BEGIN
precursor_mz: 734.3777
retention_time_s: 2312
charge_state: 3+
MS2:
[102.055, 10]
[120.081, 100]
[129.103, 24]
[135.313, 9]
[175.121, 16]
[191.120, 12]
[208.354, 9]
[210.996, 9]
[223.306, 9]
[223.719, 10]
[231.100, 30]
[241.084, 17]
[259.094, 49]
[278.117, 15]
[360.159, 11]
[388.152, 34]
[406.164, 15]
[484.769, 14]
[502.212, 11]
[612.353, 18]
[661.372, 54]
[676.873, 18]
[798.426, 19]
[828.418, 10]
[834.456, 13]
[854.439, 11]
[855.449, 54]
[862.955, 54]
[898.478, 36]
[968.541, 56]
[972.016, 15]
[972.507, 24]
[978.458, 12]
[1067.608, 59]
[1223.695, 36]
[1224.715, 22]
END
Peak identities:
mz,ion
175.121,y1+
661.372,y5+
798.426,y6+
855.449,y7+
968.541,y8+
484.769,y8++
1067.608,y9+
1223.695,y11+
612.353,y11++
676.873,y12++
834.456,y15++
862.955,y16++
898.478,y17++
972.016,y18++
259.094,b2+
406.164,b3+
854.439,y16-NH3++
241.084,b2-H2O+
388.152,b3-H2O+
102.055,a1+
231.100,a2+
120.081,imm F
Top candidate: EEFAGSDLEGVVLGHPFIER
Probability correct: 90%
Modified residues: none | Precursor mass error: +14.2 ppm | Intensity explained: 80% | Cleavages seen: 12 of 19 | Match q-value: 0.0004 | Order not fixed by the main ion series: S6-L8, G10-V11, P16-E19

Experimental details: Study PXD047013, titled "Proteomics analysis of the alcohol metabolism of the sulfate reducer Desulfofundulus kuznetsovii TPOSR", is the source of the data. Sample source (organism): Desulfofundulus sp. TPOSR. The sample: strain: TPOSR (DSM 110707); genome: GCF_011393055.1; material: cells; treatment: methanol (20 mM) as electron donor; time: mid-exponential phase. Digestion protease: trypsin. Mass spectrometer Orbitrap Exploris 480, fragmentation HCD.